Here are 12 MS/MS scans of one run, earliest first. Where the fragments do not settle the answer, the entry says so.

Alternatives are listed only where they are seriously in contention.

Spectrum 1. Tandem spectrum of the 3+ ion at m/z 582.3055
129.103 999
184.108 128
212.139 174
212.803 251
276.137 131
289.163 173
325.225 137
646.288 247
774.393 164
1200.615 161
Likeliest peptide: M(ox)KIGVPTEVKNNENR [highly likely]
Modifications: oxidation on M1 | Cleavages seen: 5 of 14 | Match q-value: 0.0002
Annotation: 212.139 b2-64 | 276.137 b2 | 289.163 y2 | 325.225 b3-64 | 646.288 y5 | 774.393 y6 | 1200.615 y10

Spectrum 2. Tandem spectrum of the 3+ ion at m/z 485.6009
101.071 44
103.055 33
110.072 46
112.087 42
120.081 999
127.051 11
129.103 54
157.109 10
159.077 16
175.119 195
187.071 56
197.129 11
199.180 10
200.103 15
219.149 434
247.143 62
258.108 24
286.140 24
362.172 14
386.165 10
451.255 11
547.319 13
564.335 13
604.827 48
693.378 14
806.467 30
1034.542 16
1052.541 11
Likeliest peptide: FVDAAQIELHRR [highly likely]
Modifications: none | Cleavages seen: 3 of 11 | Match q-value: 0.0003
Annotation: 101.071 Imm-Q | 110.072 Imm-H | 112.087 Imm-R-17 | 120.081 Imm-F | 157.109 y1-18 | 159.077 int. DA-28 | 175.119 y1 | 187.071 int. DA | 200.103 int. AQ | 219.149 a2 | 247.143 b2 | 258.108 int. DAA | 286.140 int. VDA | 362.172 b3 | 386.165 int. DAAQ | 451.255 y3-17 | 547.319 y9^2 | 564.335 y4-17 | 604.827 y10^2 | 693.378 y5-17 | 806.467 y6-17

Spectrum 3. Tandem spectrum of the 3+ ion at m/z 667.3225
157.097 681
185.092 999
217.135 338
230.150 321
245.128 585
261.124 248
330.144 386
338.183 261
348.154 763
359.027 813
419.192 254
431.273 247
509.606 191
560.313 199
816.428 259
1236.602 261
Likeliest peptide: SPYAPFTTSTMQQEAGRK [highly likely]
Modifications: none | Cleavages seen: 7 of 17 | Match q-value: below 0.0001
Annotation: 157.097 a2 | 185.092 b2 | 217.135 int. PF-28 | 245.128 int. PF | 261.124 int. PY | 330.144 b3-18 | 348.154 b3 | 419.192 b4 | 431.273 y4 | 560.313 y5 | 816.428 y7 | 1236.602 y11

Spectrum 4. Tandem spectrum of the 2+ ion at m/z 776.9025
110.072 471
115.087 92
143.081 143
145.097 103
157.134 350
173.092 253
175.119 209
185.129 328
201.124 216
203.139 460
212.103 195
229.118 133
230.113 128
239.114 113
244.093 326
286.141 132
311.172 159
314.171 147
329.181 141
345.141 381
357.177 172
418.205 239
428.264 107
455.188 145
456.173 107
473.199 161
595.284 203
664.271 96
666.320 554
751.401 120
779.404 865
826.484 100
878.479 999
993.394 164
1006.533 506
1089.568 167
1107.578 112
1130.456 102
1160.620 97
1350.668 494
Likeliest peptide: AAIDSHALVQTAGDLA [almost certain]
Modifications: none | Cleavages seen: 8 of 15 | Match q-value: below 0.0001
Annotation: 110.072 Imm-H | 115.087 a2 | 143.081 b2 | 145.097 int. TA-28 | 173.092 int. TA | 185.129 y2-18 | 201.124 int. ID-28 | 203.139 y2 | 212.103 int. QT-18 | 229.118 int. ID | 230.113 int. QT | 244.093 int. AGD | 286.141 int. GDL | 311.172 int. VQT-18 | 329.181 int. VQT | 345.141 int. TAGD | 357.177 y4-18 | 595.284 b6 | 666.320 b7 | 779.404 b8 | 878.479 b9 | 1006.533 b10 | 1089.568 b11-18 | 1107.578 b11 | 1350.668 b14

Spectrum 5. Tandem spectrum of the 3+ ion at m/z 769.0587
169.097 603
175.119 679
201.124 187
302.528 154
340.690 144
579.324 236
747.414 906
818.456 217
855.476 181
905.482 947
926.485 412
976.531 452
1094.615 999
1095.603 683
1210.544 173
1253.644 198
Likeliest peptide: QHGIDVVVGFGGYASAPAYVAAR [highly likely]
Modifications: none | Cleavages seen: 7 of 22 | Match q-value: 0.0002
Annotation: 169.097 int. AP | 175.119 y1 | 579.324 y5 | 747.414 y7 | 818.456 y8 | 905.482 b9 | 926.485 y19-18^2 | 976.531 y10 | 1253.644 y13

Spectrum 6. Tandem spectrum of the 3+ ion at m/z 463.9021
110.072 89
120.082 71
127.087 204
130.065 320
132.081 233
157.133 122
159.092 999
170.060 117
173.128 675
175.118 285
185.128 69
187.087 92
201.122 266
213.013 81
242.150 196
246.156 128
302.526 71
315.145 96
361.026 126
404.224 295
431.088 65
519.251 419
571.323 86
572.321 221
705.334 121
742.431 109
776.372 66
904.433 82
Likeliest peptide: SLVWGAAWDQTR [almost certain]
Modifications: none | Cleavages seen: 7 of 11 | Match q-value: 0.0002
Annotation: 159.092 Imm-W | 173.128 a2 | 175.118 y1 | 201.122 b2 | 315.145 int. WGA | 404.224 y3 | 519.251 y4 | 705.334 y5 | 776.372 y6 | 904.433 y8

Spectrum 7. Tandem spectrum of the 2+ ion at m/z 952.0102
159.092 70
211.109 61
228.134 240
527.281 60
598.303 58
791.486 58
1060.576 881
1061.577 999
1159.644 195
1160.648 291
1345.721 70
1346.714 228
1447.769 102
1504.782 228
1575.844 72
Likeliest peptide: VQTAGTWVPGDFIVVASR [highly likely]
Modifications: none | Cleavages seen: 4 of 17 | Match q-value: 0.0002
Annotation: 159.092 Imm-W | 211.109 b2-17 | 228.134 b2 | 1060.576 y10 | 1061.577 y10+i | 1159.644 y11 | 1345.721 y12

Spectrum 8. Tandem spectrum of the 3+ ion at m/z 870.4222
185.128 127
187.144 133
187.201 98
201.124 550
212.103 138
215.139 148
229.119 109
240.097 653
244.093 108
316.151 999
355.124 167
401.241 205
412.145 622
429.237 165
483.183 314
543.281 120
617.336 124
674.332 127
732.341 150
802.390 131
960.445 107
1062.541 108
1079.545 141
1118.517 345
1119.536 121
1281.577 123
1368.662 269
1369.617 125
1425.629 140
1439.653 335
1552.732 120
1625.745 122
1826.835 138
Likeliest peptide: SLDIVQQAESLGSYGTDIAAHYDR [highly likely]
Modifications: none | Cleavages seen: 9 of 23 | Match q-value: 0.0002
Annotation: 201.124 b2 | 316.151 b3 | 429.237 b4 | 732.341 y6 | 960.445 y8 | 1118.517 y10 | 1281.577 y11 | 1425.629 y13 | 1625.745 y15
Probable co-eluting peptide: EQDGAVTLIELAC(cam)ETDFVAKNER/3 at m/z 870.09, with 617.336 y5 | 1079.545 y9 | 1439.653 y12 | 1552.732 y13

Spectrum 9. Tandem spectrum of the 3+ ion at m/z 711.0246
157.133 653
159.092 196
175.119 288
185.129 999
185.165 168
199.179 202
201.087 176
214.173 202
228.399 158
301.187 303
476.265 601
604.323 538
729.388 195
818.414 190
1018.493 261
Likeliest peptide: ALAELQNMLEAEDVQGLMR [highly likely]
Modifications: none | Cleavages seen: 6 of 18 | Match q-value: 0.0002
Annotation: 157.133 a2 | 175.119 y1 | 185.129 b2 | 201.087 int. AE | 476.265 y4 | 604.323 y5 | 818.414 y7 | 1018.493 y9

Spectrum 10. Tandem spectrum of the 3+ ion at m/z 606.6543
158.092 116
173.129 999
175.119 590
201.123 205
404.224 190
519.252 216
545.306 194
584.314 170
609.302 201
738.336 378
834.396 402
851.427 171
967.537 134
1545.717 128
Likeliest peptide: ARENILQAAIEAFSER [highly likely]
Modifications: none | Cleavages seen: 5 of 15 | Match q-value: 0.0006
Annotation: 158.092 y1-17 | 175.119 y1 | 404.224 b7-18^2 | 584.314 b5 | 609.302 y5 | 738.336 y6 | 834.396 y7-17 | 851.427 y7 | 967.537 b9

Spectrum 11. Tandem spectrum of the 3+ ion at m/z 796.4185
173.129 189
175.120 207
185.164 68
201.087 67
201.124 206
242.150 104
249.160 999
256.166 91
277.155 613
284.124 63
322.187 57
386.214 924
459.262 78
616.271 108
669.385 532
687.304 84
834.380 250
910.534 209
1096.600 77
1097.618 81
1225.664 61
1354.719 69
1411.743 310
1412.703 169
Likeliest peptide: YLVTVAETVGEEWLQPHLFR [highly likely]
Modifications: none | Cleavages seen: 7 of 19 | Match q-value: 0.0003
Annotation: 173.129 int. VT-28 | 175.120 y1 | 201.087 int. AE | 201.124 int. VT | 242.150 int. LQ | 249.160 a2 | 277.155 b2 | 322.187 y2 | 459.262 b4-18 | 669.385 y5 | 910.534 y7 | 1096.600 y8 | 1225.664 y9

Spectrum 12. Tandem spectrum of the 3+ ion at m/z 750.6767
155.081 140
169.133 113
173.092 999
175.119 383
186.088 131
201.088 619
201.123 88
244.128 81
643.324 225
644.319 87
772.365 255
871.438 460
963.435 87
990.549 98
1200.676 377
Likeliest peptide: TAATC(cam)TQQDADEWLAGGPTTR [about even]
Annotation: 155.081 b2-18 | 173.092 b2 | 175.119 y1 | 186.088 int. AGG | 244.128 b3

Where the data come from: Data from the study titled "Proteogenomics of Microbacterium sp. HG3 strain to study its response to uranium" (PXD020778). The sample material stems from Microbacterium sp. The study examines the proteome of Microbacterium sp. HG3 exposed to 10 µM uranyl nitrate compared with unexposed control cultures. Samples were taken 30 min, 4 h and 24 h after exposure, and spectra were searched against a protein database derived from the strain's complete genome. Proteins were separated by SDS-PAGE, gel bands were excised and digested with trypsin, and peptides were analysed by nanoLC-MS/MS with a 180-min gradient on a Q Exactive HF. Conditions of this sample: strain: HG3. Enzyme: trypsin. Mass spectrometer used: Q Exactive HF.